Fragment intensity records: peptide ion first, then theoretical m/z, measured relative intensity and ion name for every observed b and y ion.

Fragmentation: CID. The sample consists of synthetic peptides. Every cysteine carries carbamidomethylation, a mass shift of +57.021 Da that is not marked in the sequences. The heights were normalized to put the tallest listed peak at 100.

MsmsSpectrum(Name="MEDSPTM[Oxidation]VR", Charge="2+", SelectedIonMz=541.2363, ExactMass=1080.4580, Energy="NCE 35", mz_array=[175.12,261.09,261.64,274.19,310.17,376.12,411.19,421.22,463.15,475.72,522.27,619.32,706.36,808.29,821.38,907.35,950.42], intensity_array=[2,32,2,6,3,16,1,3,25,2,4,60,32,3,100,3,12], assignment=["y1","b2","y4^2+","y2","y5^2+","b3","y7^2+","y3","b4","y8^2+","y4","y5","y6","b7","y7","b8","y8"])

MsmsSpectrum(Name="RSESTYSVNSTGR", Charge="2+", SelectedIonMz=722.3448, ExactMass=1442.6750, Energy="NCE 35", mz_array=[232.14,244.14,317.17,333.19,360.69,373.18,406.18,420.22,442.22,460.22,512.74,534.26,536.26,561.26,600.78,606.78,633.33,635.29,644.29,724.33,811.36,883.43,910.43,984.47,1024.47,1071.51,1111.50,1200.55,1212.55,1269.57,1287.58], intensity_array=[2,8,6,7,3,48,4,16,2,11,2,14,4,15,3,2,9,9,30,1,30,39,54,23,52,100,23,18,11,33,66], assignment=["y2","b2","y6^2+","y3","y7^2+","b3","b7^2+","y4","y8^2+","b4","b9^2+","y5","y10^2+","b5","y11^2+","b11^2+","y6","b12^2+","y12^2+","b6","b7","y8","b8","y9","b9","y10","b10","y11","b11","b12","y12"])

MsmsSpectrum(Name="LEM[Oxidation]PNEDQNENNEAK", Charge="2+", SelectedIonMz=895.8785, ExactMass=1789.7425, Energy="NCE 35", mz_array=[347.19,390.17,461.24,575.28,601.27,701.30,704.32,730.31,774.82,818.36,839.34,845.33,946.42,973.39,1061.45,1087.44,1190.49,1216.48,1304.53,1330.52,1401.59,1444.56,1548.62,1573.61,1644.64], intensity_array=[2,16,4,12,3,23,8,9,100,16,2,10,14,5,23,3,9,5,3,3,89,2,1,3,3], assignment=["y3","b3","y4","y5","b5","y12^2+","y6","b6","y13^2+","y7","y14^2+","b7","y8","b8","y9","b9","y10","b10","y11","b11","y12","b12","y13","b13","b14"])

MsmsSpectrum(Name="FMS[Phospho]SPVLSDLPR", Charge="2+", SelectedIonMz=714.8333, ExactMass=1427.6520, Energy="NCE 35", mz_array=[272.17,279.12,385.26,400.24,446.11,448.76,492.28,500.28,533.15,575.78,587.31,630.20,641.30,700.40,729.27,799.47,842.35,896.52,929.38,983.55,1044.41,1150.55,1157.49,1254.55], intensity_array=[25,15,27,1,9,8,3,32,3,3,80,10,19,38,3,6,4,100,4,16,14,23,8,1], assignment=["y2","b2","y3","y7^2+","b3","y8^2+","y9^2+","y4","b4","y10^2+","y5","b5","y11^2+","y6","b6","y7","b7","y8","b8","y9","b9","y10","b10","b11"])

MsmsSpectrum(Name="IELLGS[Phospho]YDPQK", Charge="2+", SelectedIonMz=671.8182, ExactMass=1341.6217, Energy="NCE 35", mz_array=[243.13,275.17,325.66,356.22,372.22,409.16,437.67,469.30,487.25,494.21,526.32,550.75,615.28,650.31,693.32,817.31,856.39,874.33,971.41,987.42,1100.50,1196.52], intensity_array=[72,3,4,67,53,6,5,77,25,4,26,73,66,53,1,20,4,100,55,52,54,12], assignment=["b2","y2","y5^2+","b3","y3","y6^2+","y7^2+","b4","y4","y8^2+","b5","y9^2+","y10^2+","y5","b6","y6","b7","y7","b8","y8","y9","b10"])

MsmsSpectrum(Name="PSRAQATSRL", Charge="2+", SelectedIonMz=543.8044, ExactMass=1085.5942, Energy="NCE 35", mz_array=[270.65,341.19,375.24,400.21,451.76,478.26,495.28,675.38,712.37,746.42,799.41], intensity_array=[8,8,4,4,4,100,8,4,8,25,4], assignment=["b5^2+","b3","y3","b8^2+","y8^2+","b9^2+","y9^2+","y6","b7","y7","b8"])

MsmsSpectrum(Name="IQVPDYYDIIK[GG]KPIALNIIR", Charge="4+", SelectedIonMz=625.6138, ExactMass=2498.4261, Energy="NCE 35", mz_array=[242.15,341.22,455.30,464.97,502.67,515.33,519.35,541.01,595.36,601.00,640.41,649.72,688.06,696.96,699.45,700.39,716.36,720.41,753.50,795.93,811.01,812.54,879.42,892.54,909.59,974.07,994.45,1080.11], intensity_array=[9,5,3,2,5,3,3,2,2,3,8,3,2,12,4,1,4,47,100,2,7,3,1,2,2,1,3,2], assignment=["b2","b3","y8^2+","y11^3+","y12^3+","y4","y9^2+","y13^3+","y14^3+","b14^3+","y10^2+","y15^3+","y16^3+","y11^2+","y6","b17^3+","b6","y17^3+","y12^2+","b12^2+","y13^2+","y7","b7","y14^2+","y8","y15^2+","b8","y17^2+"])

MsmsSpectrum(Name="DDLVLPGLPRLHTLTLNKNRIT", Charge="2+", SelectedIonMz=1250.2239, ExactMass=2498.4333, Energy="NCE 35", mz_array=[839.00,895.54,959.56,972.58,1029.12,1072.65,1076.61,1134.15,1135.20,1173.69,1189.69,1190.69,1192.71,1310.75,1423.84], intensity_array=[3,1,1,7,3,1,4,11,100,2,2,9,59,2,2], assignment=["y14^2+","y15^2+","y8","y17^2+","y18^2+","y9","b10","b20^2+","y20^2+","y10","b11","b21^2+","y21^2+","y11","y12"])

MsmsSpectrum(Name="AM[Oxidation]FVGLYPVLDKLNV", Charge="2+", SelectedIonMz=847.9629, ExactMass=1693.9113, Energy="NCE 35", mz_array=[345.21,366.15,465.22,473.31,522.24,588.34,635.32,701.42,732.40,738.93,789.42,798.39,800.49,897.54,994.51,1060.60,1107.59,1173.69,1222.62,1230.71,1329.78,1350.71,1463.80,1476.85], intensity_array=[1,9,7,6,2,12,18,14,6,9,32,57,2,100,10,44,10,6,4,38,6,4,13,6], assignment=["y3","b3","b4","y4","b5","y5","b6","y6","b13^2+","y13^2+","b14^2+","b7","y7","y8","b9","y9","b10","y10","b11","y11","y12","b12","b13","y13"])

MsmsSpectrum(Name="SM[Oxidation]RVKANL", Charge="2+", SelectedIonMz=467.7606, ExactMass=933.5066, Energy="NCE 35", mz_array=[235.07,246.14,309.67,317.18,345.19,350.73,391.18,402.21,424.24,445.28,490.24,544.35,618.34,689.38,700.45], intensity_array=[4,31,9,22,29,9,36,56,11,100,51,13,100,69,9], assignment=["b2","y2","b5^2+","y3","b6^2+","y6^2+","b3","b7^2+","y7^2+","y4","b4","y5","b5","b6","y6"])

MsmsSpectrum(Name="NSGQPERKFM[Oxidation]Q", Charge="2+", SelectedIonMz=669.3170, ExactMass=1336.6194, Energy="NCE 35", mz_array=[202.08,259.10,294.11,387.16,441.18,476.24,522.76,569.28,596.28,612.30,613.26,725.38,769.36,897.45,951.47,1044.52,1191.56], intensity_array=[8,8,8,17,8,8,21,46,54,29,4,17,4,21,100,17,12], assignment=["b2","b3","y2","b4","y3","y7^2+","b9^2+","y4","b10^2+","y10^2+","b6","y5","b7","b8","y7","b9","b10"])

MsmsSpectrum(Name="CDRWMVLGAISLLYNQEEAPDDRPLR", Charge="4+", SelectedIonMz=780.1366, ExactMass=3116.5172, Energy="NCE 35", mz_array=[424.68,434.74,470.25,481.22,509.73,534.78,541.36,545.25,572.62,599.30,601.79,610.31,639.32,645.31,656.38,663.33,677.02,700.70,701.85,719.70,720.35,749.29,757.40,758.39,771.41,801.88,834.10,839.93,848.35,858.42,896.95,911.76,914.96,944.11,948.16,958.48,960.98,961.44,981.81,986.50,1015.02,1018.46,1025.50,1050.54,1079.05,1089.50,1090.02,1125.54,1135.59,1202.58], intensity_array=[2,3,2,4,2,3,2,15,1,3,14,2,2,18,2,5,4,1,22,2,26,5,5,37,5,100,2,4,5,60,2,3,28,2,1,49,7,10,2,2,12,3,3,4,14,8,6,3,2,1], assignment=["b6^2+","y7^2+","y8^2+","b7^2+","b8^2+","y9^2+","y4","b9^2+","y14^3+","y10^2+","b10^2+","y15^3+","y16^3+","b11^2+","y5","y11^2+","y17^3+","y18^3+","b12^2+","y19^3+","y12^2+","b5","y20^3+","b13^2+","y6","y13^2+","y22^3+","b14^2+","b6","y14^2+","b15^2+","b23^3+","y15^2+","b24^3+","y24^3+","y16^2+","b16^2+","b7","b25^3+","y25^3+","y17^2+","b8","b17^2+","y18^2+","y19^2+","b9","b18^2+","b19^2+","y20^2+","b10"])

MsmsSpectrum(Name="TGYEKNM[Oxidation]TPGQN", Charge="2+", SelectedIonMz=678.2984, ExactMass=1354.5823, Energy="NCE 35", mz_array=[261.12,318.14,322.14,415.19,451.18,516.24,517.73,579.28,599.26,612.27,627.77,663.28,693.32,777.32,840.36,905.41,941.40,1034.46,1038.46,1095.48], intensity_array=[2,1,5,92,12,21,2,5,17,32,4,2,5,7,14,13,100,8,1,2], assignment=["y2","y3","b3","y4","b4","y5","y9^2+","b5","y10^2+","b11^2+","y11^2+","y6","b6","y7","b7","y8","b8","y9","b9","b10"])

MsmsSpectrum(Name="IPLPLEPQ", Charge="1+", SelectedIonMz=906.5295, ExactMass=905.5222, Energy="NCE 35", mz_array=[324.23,421.28,534.36,583.31,663.41,696.39,760.46,793.45], intensity_array=[2,5,5,41,100,7,2,5], assignment=["b3","b4","b5","y5","b6","y6","b7","y7"])